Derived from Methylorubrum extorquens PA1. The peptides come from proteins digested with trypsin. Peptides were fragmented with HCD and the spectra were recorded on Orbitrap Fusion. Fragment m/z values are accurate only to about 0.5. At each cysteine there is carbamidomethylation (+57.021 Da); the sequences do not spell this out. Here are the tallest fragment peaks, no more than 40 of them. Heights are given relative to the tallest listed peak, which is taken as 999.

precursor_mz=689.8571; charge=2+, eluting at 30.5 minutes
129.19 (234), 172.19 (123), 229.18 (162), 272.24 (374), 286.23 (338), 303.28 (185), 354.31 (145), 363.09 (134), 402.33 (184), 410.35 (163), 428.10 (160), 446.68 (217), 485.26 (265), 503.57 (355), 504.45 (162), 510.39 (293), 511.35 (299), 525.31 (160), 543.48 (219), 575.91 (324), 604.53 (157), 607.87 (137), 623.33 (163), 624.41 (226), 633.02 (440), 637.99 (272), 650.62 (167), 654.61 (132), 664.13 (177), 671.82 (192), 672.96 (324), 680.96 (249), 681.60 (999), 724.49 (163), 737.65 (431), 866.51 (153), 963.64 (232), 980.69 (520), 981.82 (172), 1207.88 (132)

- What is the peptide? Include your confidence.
  NGGGLNESFTVRK 0.99

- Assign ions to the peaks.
  y1-H2O+ 129.19
b2+ 172.19
b3+ 229.18
b4+ 286.23
y2+ 303.28
y3+ 402.33
y4+ 503.57
y4+ isotope 504.45
y10++ 575.91
y11++ 604.53
b7-H2O+ 624.41
y12++ 633.02
y5+ 650.62
precursor-H2O++ 680.96
y6+ 737.65
y7+ 866.51
y8-NH3+ 963.64
y8+ 980.69
y8+ isotope 981.82
y11+ 1207.88

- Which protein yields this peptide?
  Large ribosomal subunit protein bL19 (rplS, A9W963), residues 53 to 65.

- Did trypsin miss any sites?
  Yes; the enzyme missed 1, after R12.